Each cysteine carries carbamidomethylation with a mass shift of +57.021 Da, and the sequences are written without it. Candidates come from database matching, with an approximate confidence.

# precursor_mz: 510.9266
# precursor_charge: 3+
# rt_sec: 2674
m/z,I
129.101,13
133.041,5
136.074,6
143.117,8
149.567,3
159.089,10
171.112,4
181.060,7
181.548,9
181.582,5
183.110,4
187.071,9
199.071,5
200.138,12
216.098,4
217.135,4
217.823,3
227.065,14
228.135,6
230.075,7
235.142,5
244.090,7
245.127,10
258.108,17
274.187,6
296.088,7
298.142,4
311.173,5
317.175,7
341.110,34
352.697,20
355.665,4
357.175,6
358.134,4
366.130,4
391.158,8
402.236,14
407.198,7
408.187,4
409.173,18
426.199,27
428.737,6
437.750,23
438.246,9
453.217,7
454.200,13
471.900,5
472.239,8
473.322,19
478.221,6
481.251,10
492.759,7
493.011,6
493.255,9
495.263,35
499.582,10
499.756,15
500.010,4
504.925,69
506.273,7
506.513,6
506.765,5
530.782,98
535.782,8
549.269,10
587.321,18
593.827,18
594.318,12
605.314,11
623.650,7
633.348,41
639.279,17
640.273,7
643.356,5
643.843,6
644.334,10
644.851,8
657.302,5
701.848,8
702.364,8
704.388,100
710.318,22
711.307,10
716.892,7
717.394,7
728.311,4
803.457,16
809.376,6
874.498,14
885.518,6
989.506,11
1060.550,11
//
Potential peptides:
1) QDNIADAVACAKRV	99%
Elemental formula: C62H107N21O22S | Monoisotopic mass: 1529.7620 Da | Error: -2.6 ppm | Cleavages seen: 11 of 13 | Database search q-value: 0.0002
Assigned peaks: 704.388 y6, 530.782 y10^2, 504.925 precursor-H2O^3, 633.348 y5, 495.263 y9^2, 341.110 b3-NH3, 437.750 y8^2, 710.318 b7-H2O, 352.697 y6^2, 473.322 y4, 587.321 y11^2, 258.108 internal ADA, 639.279 b6-H2O, 803.457 y7, 874.498 y8, 402.236 y7^2, 227.065 b2-NH3, 454.200 b4-NH3, 200.138 internal AK, 989.506 y9, 1060.550 y10, 711.307 b7-NH3, 644.334 y12^2, 187.071 internal AD, 143.117 internal AV-CO, 701.848 y13^2, 453.217 b4-H2O, 244.090 b2, 230.075 internal DN, 317.175 y5^2, 274.187 y2, 228.135 internal NI, 809.376 b8-H2O, 357.175 internal ADAV, 133.041 imm. C(cam), 171.112 internal AV, 728.311 b7, 358.134 b3, 216.098 a2

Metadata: organism=Homo sapiens. Endogenous (native) tear fluid peptides were profiled to characterise circulating O-glycopeptides and how O-glycan proximity affects proteolytic cleavage. Tear fluid from two individual donors and one pooled sample was analysed label-free without enzymatic digestion. Experimental condition: material: tear fluid; extract: endogenous peptides (10 kDa filtrate). Which protease was used? None; the peptides were measured undigested. Recorded with HCD fragmentation (instrument: Orbitrap Eclipse).